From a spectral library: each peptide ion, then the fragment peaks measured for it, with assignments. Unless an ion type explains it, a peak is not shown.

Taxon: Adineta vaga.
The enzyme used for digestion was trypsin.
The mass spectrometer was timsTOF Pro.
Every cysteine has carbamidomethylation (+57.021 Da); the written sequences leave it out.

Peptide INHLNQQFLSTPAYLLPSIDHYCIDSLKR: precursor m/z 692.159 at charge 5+
• 332.159 0.08 PAY internal
• 365.188 0.08 b3
• 424.720 0.17 b7^2+
• 445.243 0.09 PAYL internal
• 535.270 0.19 y13^3+
• 546.295 0.10 b9-NH3^2+
• 558.332 0.17 PAYLL internal
• 592.324 0.23 b5
• 596.300 0.09 y9^2+
• 653.819 0.14 y10^2+
• 710.356 0.13 y11^2+
• 720.383 0.21 b6
• 721.047 0.09 y18^3+
• 745.371 0.11 y12-NH3^2+
• 753.870 0.11 y12^2+
• 754.729 0.08 y19^3+
• 802.402 1.00 y13^2+
• 848.433 0.44 b7
• 858.940 0.11 y14^2+
• 915.481 0.17 y15^2+
• 995.503 0.25 b8
• 997.021 0.11 y16^2+
• 1032.542 0.15 y17^2+
• 1288.635 0.07 y10-H2O
Conf.: secure, 99%

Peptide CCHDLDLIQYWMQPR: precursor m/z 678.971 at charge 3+
• 400.231 0.07 y3
• 440.715 0.03 y6^2+
• 457.678 0.06 b7^2+
• 481.205 0.04 HDLD internal
• 514.221 0.07 b8^2+
• 531.271 0.45 y4
• 573.154 0.10 b4
• 578.250 0.06 b9^2+
• 686.239 0.11 b5
• 717.350 0.94 y5
• 783.262 0.07 b6-H2O
• 801.267 0.50 b6
• 857.921 0.04 y13^2+
• 880.416 0.56 y6
• 886.355 0.06 a7
• 896.345 0.05 b7-H2O
• 914.349 1.00 b7
• 991.449 0.14 y7-NH3
• 999.443 0.06 a8
• 1008.473 0.50 y7
• 1027.436 0.19 b8
• 1155.492 0.04 b9
• 1156.492 0.05 b9 isotope
• 1318.550 0.03 b10
Conf.: secure, 99%

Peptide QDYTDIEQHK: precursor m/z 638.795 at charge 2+
• 284.168 0.05 y2
• 390.127 0.09 b3-NH3
• 407.156 0.06 b3
• 412.231 0.06 y3
• 541.274 0.24 y4
• 605.221 0.06 b5-H2O
• 606.203 0.07 b5-NH3
• 629.791 0.65 parent-H2O^2+
• 630.284 1.00 parent-NH3^2+
• 654.361 0.20 y5
• 751.374 0.10 y6-H2O
• 769.383 0.41 y6
• 870.431 0.32 y7
• 1033.494 0.24 y8
• 1148.520 0.07 y9
Conf.: secure, 99%